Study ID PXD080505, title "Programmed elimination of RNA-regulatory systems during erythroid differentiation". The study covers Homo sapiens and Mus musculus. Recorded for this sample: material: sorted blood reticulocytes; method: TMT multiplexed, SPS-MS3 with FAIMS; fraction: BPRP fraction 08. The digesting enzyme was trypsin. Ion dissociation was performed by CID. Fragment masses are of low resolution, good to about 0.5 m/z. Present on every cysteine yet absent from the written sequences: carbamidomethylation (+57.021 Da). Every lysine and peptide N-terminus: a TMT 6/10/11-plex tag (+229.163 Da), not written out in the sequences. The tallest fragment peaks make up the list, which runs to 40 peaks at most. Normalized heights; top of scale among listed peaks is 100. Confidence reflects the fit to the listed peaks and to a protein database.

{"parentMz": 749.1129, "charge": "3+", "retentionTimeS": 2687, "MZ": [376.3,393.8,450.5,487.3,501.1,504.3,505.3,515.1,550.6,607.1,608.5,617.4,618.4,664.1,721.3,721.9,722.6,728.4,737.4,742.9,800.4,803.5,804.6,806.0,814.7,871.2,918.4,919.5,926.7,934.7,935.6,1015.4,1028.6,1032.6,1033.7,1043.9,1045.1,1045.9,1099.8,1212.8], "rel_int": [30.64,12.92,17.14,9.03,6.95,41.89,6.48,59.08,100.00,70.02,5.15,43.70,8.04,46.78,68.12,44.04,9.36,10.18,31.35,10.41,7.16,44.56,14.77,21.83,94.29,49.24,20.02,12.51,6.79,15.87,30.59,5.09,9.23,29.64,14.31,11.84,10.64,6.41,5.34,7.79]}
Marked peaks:
- 376.3: y1
- 607.1: b7 2+
- 664.1: b8 2+
- 721.3: b9 2+
- 814.7: b11 2+
- 926.7: b13-H2O 2+
- 935.6: b13 2+
- 1015.4: y7-NH3
- 1032.6: y7
- 1033.7: y7 iso1
Interpretation: SKPESLILDEGELK [90%]
Calculated mass: 2244.3185 Da
Precursor error: -0.7 ppm
Matched intensity: 38%
Bond coverage: 5 of 13
From protein: Unconventional myosin-IXa (Myo9a, Q8C170)
Location: 1343-1356
Taxon: Mus musculus
Observed mass: 2244.317 Da